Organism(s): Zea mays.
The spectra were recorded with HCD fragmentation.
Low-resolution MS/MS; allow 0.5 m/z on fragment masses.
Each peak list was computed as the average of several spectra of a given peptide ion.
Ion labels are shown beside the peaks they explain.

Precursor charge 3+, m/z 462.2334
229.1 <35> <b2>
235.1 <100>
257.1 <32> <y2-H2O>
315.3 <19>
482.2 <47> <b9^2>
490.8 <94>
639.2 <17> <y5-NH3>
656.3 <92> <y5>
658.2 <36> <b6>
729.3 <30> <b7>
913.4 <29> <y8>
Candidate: DLDKDAAPHFQK
Chance of being right: 90%
Modifications: none
Explained intensity: 60%
Backbone bonds with an ion: 5 of 11
Order not shown by the fragments: D1-L2, D3-K4, D5-A6, P8-H9, F10-K12